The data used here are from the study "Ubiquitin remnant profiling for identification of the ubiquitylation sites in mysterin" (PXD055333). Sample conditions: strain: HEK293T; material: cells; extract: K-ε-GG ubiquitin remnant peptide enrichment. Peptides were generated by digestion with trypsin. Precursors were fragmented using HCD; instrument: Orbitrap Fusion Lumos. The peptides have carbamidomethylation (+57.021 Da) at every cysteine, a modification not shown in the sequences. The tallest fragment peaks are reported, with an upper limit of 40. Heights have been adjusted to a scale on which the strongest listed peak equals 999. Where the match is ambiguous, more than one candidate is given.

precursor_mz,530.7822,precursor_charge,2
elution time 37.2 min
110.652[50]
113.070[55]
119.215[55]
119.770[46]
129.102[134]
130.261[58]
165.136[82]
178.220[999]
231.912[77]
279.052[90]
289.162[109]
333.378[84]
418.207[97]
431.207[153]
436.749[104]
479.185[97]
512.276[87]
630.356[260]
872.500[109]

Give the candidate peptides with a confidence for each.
{"GMK(+114.04)VIENR": "99%"}

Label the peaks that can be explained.
m/z 289.162: y2
m/z 418.207: y3
m/z 431.207: b3
m/z 436.749: y6^2+
m/z 630.356: y5
m/z 872.500: y6

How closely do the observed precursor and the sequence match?
The error is +0.3 ppm relative to the theoretical m/z of 530.7820.

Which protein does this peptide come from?
Tropomyosin beta chain (TPM2, P07951), residues 126 to 133; it is shared, with other genes numbering 2.

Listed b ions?
b3.

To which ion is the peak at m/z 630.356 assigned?
The ion observed at m/z 630.356 is y5. It represents the last 5 residues (VIENR), charge 1+.